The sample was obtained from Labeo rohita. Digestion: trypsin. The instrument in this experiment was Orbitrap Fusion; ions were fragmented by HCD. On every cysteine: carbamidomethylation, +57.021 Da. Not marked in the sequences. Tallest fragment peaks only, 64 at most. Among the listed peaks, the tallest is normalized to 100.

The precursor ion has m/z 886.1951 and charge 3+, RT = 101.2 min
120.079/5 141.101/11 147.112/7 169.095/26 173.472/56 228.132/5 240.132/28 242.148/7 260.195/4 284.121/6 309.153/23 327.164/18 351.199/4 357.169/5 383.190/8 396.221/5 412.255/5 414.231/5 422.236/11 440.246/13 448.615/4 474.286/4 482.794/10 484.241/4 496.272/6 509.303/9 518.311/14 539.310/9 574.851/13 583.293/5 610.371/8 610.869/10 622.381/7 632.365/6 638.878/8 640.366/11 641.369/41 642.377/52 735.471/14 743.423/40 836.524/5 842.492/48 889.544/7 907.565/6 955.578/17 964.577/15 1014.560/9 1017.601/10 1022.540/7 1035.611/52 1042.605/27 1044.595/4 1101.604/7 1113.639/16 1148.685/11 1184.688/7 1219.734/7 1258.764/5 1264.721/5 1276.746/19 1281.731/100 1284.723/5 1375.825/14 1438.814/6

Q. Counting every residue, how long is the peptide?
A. A total of 28 residues.

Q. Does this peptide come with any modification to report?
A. None to report.

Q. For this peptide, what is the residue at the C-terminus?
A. Residue: lysine (K).

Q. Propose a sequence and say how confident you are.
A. LGPLQLLTAGAIAGVPAASLVTPADVIK, very high, 99%

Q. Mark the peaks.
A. y1 = 147.112; y2 = 260.195; y4 = 474.286; y6 = 642.377; y7 = 743.423; y8 = 842.492; y9 = 955.578; y10 = 1042.605; y11 = 1113.639; y12 = 1184.688; y13 = 1281.731; y13++ = 641.369; b5 = 509.303; b6 = 622.381; b7 = 735.471; b8 = 836.524; b9 = 907.565; b10 = 964.577; b11 = 1035.611; b12 = 1148.685; b13 = 1219.734; b14 = 1276.746; b15 = 1375.825; y13-NH3 = 1264.721; y13-H2O++ = 632.365; b9-H2O = 889.544; b11-H2O = 1017.601; internal PA-CO = 141.101; internal PA = 169.095; internal AGV = 228.132; internal PAA = 240.132; internal LQ = 242.148; internal PAD = 284.121; internal PAAS = 327.164; internal PADV = 383.190; internal GPLQ = 396.221; internal PAASL = 440.246; internal PADVI = 496.272

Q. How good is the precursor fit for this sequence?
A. The calculated m/z equals 886.1931; accordingly, the error equals +2.3 ppm.

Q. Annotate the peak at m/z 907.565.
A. The ion observed at m/z 907.565 is b9. It represents the first 9 residues (LGPLQLLTA), charge 1+.

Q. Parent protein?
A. Calcium-binding mitochondrial carrier Aralar1-like protein (ROHU_000345, A0A498P3L6), residues 777 to 804 (other genes whose proteins hold it: 1).